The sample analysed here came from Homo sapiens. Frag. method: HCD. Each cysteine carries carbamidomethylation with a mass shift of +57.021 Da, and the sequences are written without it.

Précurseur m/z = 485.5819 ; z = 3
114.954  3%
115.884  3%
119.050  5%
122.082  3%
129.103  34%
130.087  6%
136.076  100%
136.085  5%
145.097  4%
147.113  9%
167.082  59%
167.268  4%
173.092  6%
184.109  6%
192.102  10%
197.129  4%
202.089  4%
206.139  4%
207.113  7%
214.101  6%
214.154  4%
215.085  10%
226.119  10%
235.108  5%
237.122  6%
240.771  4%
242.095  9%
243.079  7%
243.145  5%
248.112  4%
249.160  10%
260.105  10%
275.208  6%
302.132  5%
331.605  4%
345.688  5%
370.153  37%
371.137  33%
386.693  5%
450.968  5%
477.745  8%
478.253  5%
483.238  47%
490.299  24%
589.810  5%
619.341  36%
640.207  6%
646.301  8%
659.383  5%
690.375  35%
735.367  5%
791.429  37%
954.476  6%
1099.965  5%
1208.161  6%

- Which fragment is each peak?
  147.11 y(1) | 275.21 y(2) | 490.30 y(4) | 619.34 y(5) | 690.38 y(6) | 345.69 y(6)^2+ | 791.43 y(7) | 954.48 y(8) | 477.75 y(8)^2+ | 260.11 b(2) | 129.10 y(1)-H2O | 130.09 y(1)-NH3 | 589.81 y(10)-NH3^2+ | 242.10 b(2)-H2O | 243.08 b(2)-NH3 | 370.15 b(3)-H2O | 371.14 b(3)-NH3 | 483.24 b(4)-H2O | 646.30 b(5)-H2O | 145.10 TA-CO internal | 173.09 TA internal | 243.15 NK internal | 302.13 TAE internal | 136.08 immonium Y

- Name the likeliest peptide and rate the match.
  QMQLYTAETNKK
Probability: 99%

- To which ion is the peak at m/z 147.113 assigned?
  The peak at m/z 147.113 is y(1): the last residue (K), charge 1+.

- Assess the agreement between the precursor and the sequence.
  The expected m/z is 485.5818, making the error +0.2 ppm.